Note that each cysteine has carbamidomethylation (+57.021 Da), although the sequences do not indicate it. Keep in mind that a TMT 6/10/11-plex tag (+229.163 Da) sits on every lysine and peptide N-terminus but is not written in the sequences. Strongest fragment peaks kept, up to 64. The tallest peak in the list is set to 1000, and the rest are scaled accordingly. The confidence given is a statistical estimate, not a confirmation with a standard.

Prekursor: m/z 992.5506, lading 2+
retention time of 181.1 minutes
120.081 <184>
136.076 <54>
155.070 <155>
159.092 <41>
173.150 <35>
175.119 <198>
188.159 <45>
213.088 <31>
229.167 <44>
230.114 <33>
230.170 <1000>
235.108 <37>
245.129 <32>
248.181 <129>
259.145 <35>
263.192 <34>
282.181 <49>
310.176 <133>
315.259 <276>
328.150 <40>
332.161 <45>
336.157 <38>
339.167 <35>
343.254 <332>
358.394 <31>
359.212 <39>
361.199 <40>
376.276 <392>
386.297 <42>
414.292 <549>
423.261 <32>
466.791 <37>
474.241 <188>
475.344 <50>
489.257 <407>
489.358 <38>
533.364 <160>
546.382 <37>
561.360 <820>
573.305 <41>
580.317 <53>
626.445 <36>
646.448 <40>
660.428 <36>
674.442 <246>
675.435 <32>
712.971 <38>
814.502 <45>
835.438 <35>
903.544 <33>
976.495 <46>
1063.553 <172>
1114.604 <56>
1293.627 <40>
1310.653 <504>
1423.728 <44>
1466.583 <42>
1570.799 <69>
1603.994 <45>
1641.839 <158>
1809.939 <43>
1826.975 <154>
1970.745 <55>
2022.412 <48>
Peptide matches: {"IAFIPFSYLVDQWR": 0.99}
Mods: only the fixed ones
Formula: C95[13C]4H143N20[15N]O22
From protein: Angiotensin-converting enzyme (ACE, P12821)
Protein positions: 1060-1073
Residues whose order the peaks leave open: P5-D11
Ion assignments: 120.08: imm(F), 136.08: imm(Y), 159.09: imm(W), 175.12: y1+, 230.17: cleaved tag, 235.11: FS internal, 245.13: PF internal, 315.26: a1+, 332.16: PFS internal, 343.25: b1+, 361.20: y2+, 386.30: a2+, 414.29: b2+, 489.26: y3+, 533.36: a3+, 561.36: b3+, 646.45: a4+, 674.44: b4+, 1293.63: y10-NH3+, 1310.65: y10+, 1423.73: y11+, 1570.80: y12+, 1641.84: y13+

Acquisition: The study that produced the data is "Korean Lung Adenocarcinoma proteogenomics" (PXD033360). In terms of species, the sample is from Homo sapiens. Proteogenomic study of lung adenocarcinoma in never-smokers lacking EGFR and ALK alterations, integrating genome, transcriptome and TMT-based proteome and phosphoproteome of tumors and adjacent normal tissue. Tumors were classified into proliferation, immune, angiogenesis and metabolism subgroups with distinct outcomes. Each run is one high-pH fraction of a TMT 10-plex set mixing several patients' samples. The protease used was trypsin. Fragment spectra were generated by HCD and measured on Q Exactive.